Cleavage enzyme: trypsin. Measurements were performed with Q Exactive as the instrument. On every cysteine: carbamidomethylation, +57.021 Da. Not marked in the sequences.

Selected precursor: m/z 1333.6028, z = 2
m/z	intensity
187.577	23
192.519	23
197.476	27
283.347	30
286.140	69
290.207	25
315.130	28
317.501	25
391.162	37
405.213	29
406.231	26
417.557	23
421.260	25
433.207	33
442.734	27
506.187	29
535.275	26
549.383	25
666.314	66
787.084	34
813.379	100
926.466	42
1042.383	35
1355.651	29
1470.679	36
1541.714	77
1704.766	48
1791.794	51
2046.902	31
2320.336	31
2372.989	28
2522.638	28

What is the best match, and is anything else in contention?
AVDFQDAQSYADDNSLLFMETSAK
Conf.: 99%
Alternatives: nothing close

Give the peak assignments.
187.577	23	unknown
192.519	23	unknown
197.476	27	unknown
283.347	30	unknown
286.140	69	b(3)
290.207	25	unknown
315.130	28	QDA internal
317.501	25	unknown
391.162	37	DFQ internal
405.213	29	a(4)
406.231	26	y(4)
417.557	23	unknown
421.260	25	unknown
433.207	33	b(4)
442.734	27	unknown
506.187	29	DFQD internal
535.275	26	y(5)
549.383	25	unknown
666.314	66	y(6)
787.084	34	unknown
813.379	100	y(7)
926.466	42	y(8)
1042.383	35	unknown
1355.651	29	y(12)
1470.679	36	y(13)
1541.714	77	y(14)
1704.766	48	y(15)
1791.794	51	y(16)
2046.902	31	unknown
2320.336	31	unknown
2372.989	28	unknown
2522.638	28	unknown

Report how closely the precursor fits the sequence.
Against the calculated m/z of 1333.6000, the error is +2.1 ppm.